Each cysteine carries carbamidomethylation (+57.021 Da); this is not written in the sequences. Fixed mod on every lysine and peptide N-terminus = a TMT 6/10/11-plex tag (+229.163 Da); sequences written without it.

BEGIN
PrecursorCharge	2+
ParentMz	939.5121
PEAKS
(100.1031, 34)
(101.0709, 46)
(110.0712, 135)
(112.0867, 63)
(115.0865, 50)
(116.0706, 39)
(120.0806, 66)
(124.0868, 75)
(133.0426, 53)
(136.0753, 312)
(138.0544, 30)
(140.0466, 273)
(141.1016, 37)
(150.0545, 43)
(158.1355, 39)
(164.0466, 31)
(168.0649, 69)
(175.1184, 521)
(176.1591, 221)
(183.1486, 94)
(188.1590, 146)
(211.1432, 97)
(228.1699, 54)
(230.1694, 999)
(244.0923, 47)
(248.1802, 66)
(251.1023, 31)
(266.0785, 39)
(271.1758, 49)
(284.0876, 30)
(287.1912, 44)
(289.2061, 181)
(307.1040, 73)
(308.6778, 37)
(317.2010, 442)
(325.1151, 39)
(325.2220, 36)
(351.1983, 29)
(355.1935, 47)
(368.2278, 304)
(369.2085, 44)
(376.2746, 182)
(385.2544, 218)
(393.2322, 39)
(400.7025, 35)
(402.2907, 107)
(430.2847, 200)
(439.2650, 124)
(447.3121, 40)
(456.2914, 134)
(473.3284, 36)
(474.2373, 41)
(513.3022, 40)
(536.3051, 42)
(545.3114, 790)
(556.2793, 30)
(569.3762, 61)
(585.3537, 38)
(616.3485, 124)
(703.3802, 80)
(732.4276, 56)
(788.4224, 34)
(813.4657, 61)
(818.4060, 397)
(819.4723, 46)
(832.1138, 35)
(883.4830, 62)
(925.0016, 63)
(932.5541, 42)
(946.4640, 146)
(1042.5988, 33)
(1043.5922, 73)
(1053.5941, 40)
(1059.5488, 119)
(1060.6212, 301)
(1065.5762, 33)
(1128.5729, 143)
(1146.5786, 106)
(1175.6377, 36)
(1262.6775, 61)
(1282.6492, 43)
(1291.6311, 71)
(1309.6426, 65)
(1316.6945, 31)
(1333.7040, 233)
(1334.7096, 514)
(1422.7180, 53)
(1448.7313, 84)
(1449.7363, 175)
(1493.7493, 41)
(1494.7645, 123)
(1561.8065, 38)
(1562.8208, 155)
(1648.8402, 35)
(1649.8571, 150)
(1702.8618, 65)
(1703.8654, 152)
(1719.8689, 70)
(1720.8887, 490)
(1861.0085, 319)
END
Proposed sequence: SLDASDQLSYIAPLR [99%]
Modifications: only the fixed ones | Chemical formula: C80[13C]4H137N20[15N]O27 | Monoisotopic mass: 1877.0097 Da | Precursor mass error: -0.0 ppm | Bonds covered: 13 of 14 | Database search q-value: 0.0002 | Precursor neutral mass: 1877.010 Da | Stretches of unproven order: P13-L14
Fragment annotation: 101.0709 is imm(Q); 112.0867 is imm(R-NH3); 136.0753 is imm(Y); 175.1184 is y1; 183.1486 is internal-PL-CO; 211.1432 is internal-PL; 230.1694 is tag ion; 244.0923 is internal-DQ; 251.1023 is internal-SY; 271.1758 is y2-NH3; 289.2061 is a1; 317.2010 is b1; 368.2278 is y3-NH3; 385.2544 is y3; 402.2907 is a2; 430.2847 is b2; 439.2650 is y4-NH3; 456.2914 is y4; 545.3114 is b3; 569.3762 is y5; 616.3485 is b4; 703.3802 is b5; 818.4060 is b6; 819.4723 is y7; 932.5541 is y8; 946.4640 is b7; 1042.5988 is y9-H2O; 1043.5922 is y9-NH3; 1059.5488 is b8; 1128.5729 is b9-H2O; 1146.5786 is b9; 1175.6377 is y10; 1262.6775 is y11; 1291.6311 is b10-H2O; 1309.6426 is b10; 1333.7040 is y12; 1422.7180 is b11; 1448.7313 is y13; 1561.8065 is y14

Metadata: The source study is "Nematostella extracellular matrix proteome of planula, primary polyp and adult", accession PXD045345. The sample was prepared from Nematostella vectensis. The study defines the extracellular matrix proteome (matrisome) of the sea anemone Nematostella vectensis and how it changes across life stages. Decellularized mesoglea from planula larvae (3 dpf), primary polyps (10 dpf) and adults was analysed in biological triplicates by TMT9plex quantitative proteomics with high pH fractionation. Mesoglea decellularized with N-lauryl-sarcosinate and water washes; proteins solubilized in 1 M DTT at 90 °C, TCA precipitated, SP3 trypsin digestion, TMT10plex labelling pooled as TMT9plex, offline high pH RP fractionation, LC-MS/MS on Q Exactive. Conditions of this sample: material: decellularized mesoglea (extracellular matrix). The peptides come from proteins digested with trypsin. Recorded on Q Exactive.